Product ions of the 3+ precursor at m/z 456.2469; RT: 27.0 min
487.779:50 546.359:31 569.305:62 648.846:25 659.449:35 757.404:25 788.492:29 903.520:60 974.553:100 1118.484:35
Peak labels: y9 (974.553), y10++ (569.305), y8 (903.520), y9++ (487.779), y6 (659.449), y5 (546.359), y7 (788.492)
Match: ASAYADELVKTAK 0.99
PTMs: none
Chemical formula: C60H99N15O21
Error: +3.6 ppm
Matched intensity: 81%
Bonds covered: 6 of 12
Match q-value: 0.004
Measured neutral mass: 1365.719 Da
Cleavage: one end was not made by the enzyme

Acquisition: The analysed material came from Arabidopsis thaliana. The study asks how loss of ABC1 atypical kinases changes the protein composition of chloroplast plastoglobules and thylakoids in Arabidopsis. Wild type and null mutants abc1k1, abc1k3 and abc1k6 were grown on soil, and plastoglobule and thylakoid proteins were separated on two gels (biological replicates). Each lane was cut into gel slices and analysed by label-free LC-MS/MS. Protease for the digest: trypsin. Instrument = Q Exactive.